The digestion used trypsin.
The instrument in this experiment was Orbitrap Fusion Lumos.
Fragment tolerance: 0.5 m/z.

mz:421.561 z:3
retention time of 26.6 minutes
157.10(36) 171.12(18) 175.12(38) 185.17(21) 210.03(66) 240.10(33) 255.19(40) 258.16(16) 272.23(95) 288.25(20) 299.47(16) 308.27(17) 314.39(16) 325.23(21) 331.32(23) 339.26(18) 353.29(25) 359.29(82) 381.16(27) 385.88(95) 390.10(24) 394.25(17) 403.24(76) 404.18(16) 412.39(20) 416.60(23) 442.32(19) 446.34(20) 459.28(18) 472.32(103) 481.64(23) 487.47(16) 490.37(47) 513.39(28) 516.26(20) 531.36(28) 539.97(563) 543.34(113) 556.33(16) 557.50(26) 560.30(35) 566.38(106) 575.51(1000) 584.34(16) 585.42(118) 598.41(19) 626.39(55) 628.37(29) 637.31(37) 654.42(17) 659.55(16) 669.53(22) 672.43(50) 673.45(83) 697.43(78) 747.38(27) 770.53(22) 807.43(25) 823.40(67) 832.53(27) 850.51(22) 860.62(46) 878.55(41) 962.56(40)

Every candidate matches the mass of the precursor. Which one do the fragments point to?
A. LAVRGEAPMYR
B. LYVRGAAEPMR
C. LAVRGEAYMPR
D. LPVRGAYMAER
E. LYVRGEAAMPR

C (LAVRGEAYMPR). How many b and y ions does each candidate match? 11 for A, 4 for B, 14 for C, 3 for D and 6 for E.

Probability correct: 99%
Peak annotations: y1+ (175.12), b2+ (185.17), y2-NH3+ (255.19), y2+ (272.23), y3+ (403.24), y3+ isotope (404.18), y8++ (490.37), y9++ (539.97), y4+ (566.38), y10++ (575.51), b6+ (626.39), y5+ (637.31), b7+ (697.43), y7+ (823.40), b8+ (860.62)